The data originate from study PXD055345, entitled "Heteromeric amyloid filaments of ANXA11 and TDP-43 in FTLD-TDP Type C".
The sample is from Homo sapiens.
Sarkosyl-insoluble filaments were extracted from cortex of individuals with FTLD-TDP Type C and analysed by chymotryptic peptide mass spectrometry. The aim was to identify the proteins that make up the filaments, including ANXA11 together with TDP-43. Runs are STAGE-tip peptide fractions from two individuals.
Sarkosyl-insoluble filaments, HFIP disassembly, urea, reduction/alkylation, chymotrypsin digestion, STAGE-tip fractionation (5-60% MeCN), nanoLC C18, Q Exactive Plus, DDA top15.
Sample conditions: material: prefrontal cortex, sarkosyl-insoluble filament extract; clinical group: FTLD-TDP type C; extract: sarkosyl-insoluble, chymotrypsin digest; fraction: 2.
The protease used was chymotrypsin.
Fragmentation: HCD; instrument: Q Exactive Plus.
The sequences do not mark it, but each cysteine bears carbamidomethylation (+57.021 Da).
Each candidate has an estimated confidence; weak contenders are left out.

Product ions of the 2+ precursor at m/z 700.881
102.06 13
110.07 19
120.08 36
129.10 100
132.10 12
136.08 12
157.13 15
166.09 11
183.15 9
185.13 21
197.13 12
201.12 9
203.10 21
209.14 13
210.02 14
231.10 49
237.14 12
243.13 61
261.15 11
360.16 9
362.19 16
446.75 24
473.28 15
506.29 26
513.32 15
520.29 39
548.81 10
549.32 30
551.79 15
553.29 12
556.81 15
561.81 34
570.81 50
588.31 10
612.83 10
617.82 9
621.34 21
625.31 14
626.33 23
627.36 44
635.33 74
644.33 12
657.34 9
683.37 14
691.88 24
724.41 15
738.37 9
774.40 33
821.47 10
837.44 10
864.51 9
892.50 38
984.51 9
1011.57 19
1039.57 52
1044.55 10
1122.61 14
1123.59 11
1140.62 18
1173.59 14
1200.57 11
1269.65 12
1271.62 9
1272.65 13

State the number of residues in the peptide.
The peptide has 12 residues.

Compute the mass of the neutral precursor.
1399.747 Da, which is the difference m/z − 1.00728 multiplied by 2.

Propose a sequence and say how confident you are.
KVERNPPAFTEL
Assignment confidence: 0.99

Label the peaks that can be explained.
102.06: E immonium; 120.08: F immonium; 132.10: y(1); 203.10: int. TE-CO; 231.10: int. TE; 243.13: y(2)-H2O; 261.15: y(2); 362.19: y(3); 446.75: b(8)^2; 513.32: b(4); 520.29: b(9)^2; 561.81: b(10)-H2O^2; 570.81: b(10)^2; 626.33: b(11)-H2O^2; 627.36: b(5); 635.33: b(11)^2; 691.88: prec-H2O^2; 724.41: b(6); 774.40: y(7); 821.47: b(7); 864.51: a(8); 892.50: b(8); 1011.57: a(9); 1039.57: b(9); 1044.55: y(9); 1122.61: b(10)-H2O; 1123.59: b(10)-NH3; 1140.62: b(10); 1173.59: y(10); 1269.65: b(11); 1272.65: y(11)

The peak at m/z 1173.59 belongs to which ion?
Peak m/z 1173.59 -> y(10): the last 10 residues (ERNPPAFTEL), charge 1+.

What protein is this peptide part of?
2',5'-phosphodiesterase 12 (PDE12, Q6L8Q7), residues 156 to 167.

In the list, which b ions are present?
b4, b5, b6, b7, b8, b9, b10 and b11.

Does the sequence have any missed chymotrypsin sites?
Missed after F9; count 1.